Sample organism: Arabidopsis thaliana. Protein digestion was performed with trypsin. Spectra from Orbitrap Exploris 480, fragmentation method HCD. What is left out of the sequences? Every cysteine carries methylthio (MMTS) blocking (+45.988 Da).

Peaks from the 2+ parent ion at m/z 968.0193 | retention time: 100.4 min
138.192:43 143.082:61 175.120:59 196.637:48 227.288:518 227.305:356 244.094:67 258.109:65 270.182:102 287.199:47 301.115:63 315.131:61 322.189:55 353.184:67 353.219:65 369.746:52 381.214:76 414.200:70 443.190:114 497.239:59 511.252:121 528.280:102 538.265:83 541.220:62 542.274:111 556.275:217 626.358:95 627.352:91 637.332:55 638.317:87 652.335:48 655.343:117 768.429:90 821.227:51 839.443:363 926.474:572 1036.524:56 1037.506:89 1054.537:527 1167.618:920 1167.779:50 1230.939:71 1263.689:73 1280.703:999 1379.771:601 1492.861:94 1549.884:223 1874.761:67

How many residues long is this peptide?
Peptide length = 18 residues.

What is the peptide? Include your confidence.
AADQGLVILQSPTVGYFR (high, 99%)

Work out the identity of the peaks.
143.082 b2, 175.120 y1, 244.094 int DQ, 258.109 b3, 270.182 int GLV, 301.115 int DQG, 315.131 int ADQ, 322.189 y2, 414.200 int DQGL, 443.190 b5, 528.280 a6, 538.265 b6-H2O, 542.274 y4, 556.275 b6, 627.352 a7, 637.332 b7-H2O, 638.317 b7-NH3, 655.343 b7, 768.429 b8, 839.443 y7, 926.474 y8, 1036.524 y9-H2O, 1037.506 y9-NH3, 1054.537 y9, 1167.618 y10, 1280.703 y11, 1379.771 y12, 1492.861 y13, 1549.884 y14

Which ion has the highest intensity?
The signal at m/z 1280.703 is annotated y11: the last 11 residues (ILQSPTVGYFR), charge 1+.

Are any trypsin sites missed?
No, none.